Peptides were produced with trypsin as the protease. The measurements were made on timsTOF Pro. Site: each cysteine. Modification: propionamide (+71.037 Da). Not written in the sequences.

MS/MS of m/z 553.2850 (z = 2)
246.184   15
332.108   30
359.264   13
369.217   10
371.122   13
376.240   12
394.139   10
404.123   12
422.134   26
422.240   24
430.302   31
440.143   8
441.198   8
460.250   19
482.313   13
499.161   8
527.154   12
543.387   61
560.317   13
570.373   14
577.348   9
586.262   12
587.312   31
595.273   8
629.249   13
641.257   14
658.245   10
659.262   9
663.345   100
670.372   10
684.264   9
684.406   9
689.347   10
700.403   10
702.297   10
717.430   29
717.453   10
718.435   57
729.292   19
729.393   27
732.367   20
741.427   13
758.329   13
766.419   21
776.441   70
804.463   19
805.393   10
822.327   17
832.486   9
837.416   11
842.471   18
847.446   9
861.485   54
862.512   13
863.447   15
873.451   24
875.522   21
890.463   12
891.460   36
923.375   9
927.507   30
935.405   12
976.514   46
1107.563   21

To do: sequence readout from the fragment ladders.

Precursor at m/z 553.2850 and 2+, hence neutral mass 1104.555 Da.

Take water plus a proton (19.018) as the start and read the y series from the C-terminus:
y2 246.184: +227.166 = tentatively K + V, order unknown
y3 359.264: +113.080 = L/I
y4 430.302: +71.038 = A
y5 543.387: +113.085 = L/I
y6 717.430: +174.043 = C(+71.04)
y7 804.463: +87.033 = S
y8 861.485: +57.022 = G
y9 976.514: +115.029 = D
From the last y ion to the intact peptide (MH+): 129.05 = E

The steps fix EDGSCLAL<227.166>, where a mass stands for residues that they leave open. I and L are not distinguished.

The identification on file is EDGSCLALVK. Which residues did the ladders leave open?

227.166 Da is VK, whose residues add up to 227.163.
Calculated mass 1104.549 Da; observed 1104.555 Da.

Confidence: 99%
Explained peaks:
* 246.184 = y2
* 359.264 = y3
* 430.302 = y4
* 543.387 = y5
* 717.430 = y6
* 804.463 = y7
* 861.485 = y8
* 976.514 = y9
* 700.403 = y6-NH3
* 422.240 = y8-H2O^2+
* 371.122 = b4-H2O
* 658.245 = b6-H2O
* 729.292 = b7-H2O